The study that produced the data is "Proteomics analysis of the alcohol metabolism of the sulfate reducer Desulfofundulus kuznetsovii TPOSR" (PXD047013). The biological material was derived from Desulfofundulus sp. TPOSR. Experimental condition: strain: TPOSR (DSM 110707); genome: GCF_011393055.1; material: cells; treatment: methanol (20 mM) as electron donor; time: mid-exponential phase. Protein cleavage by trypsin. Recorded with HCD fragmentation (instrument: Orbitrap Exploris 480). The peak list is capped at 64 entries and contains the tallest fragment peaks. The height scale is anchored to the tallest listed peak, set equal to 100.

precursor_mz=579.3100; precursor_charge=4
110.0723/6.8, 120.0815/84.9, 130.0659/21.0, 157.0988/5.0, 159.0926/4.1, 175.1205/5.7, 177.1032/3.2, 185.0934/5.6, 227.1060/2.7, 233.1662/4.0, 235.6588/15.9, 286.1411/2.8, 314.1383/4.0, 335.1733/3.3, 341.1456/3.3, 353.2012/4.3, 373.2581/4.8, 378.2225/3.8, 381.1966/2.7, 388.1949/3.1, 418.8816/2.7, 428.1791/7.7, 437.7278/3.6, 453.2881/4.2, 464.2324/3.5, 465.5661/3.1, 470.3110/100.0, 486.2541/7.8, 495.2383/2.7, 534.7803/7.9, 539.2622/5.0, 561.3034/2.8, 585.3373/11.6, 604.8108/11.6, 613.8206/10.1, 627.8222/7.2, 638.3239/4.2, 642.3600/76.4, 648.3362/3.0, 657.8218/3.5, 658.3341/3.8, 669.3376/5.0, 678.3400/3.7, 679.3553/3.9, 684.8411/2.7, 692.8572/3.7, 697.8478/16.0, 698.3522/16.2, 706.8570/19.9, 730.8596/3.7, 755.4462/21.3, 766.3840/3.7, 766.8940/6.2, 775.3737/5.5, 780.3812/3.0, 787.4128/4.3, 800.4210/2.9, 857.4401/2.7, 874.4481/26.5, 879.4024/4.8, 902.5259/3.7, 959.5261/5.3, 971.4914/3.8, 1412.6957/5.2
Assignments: immonium H = 110.0723; immonium F = 120.0815; a2 = 157.0988; immonium W = 159.0926; y1 = 175.1205; b2 = 185.0934; int PE = 227.1060; y4^2 = 235.6588; a3 = 286.1411; b3 = 314.1383; int PEN = 341.1456; y3 = 373.2581; y7^2 = 378.2225; int PPW = 381.1966; b7^2 = 388.1949; b4 = 428.1791; b8^2 = 437.7278; y4-NH3 = 453.2881; y4 = 470.3110; b9^2 = 486.2541; b10^2 = 534.7803; int PPWTG = 539.2622; y5 = 585.3373; b11^2 = 627.8222; b6 = 638.3239; y6 = 642.3600; b12-H2O^2 = 669.3376; b12^2 = 678.3400; b13-H2O^2 = 697.8478; b13-NH3^2 = 698.3522; b13^2 = 706.8570; y7 = 755.4462; b7 = 775.3737; b14^2 = 780.3812; b8 = 874.4481; y8 = 902.5259; y9 = 959.5261; b9 = 971.4914; b13 = 1412.6957
Best candidate: SPENPLHVPPWTGFIGDPVVR (confident)
Elemental formula: C108H160N28O29 | Calculated mass: 2313.1906 Da | Mass error: +8.8 ppm | Intensity explained: 81% | Cleavages seen: 17 of 20 | Observed mass: 2313.211 Da | Cleavage: one end was not made by the enzyme | Stretches of unproven order: S1-P2, P5-L6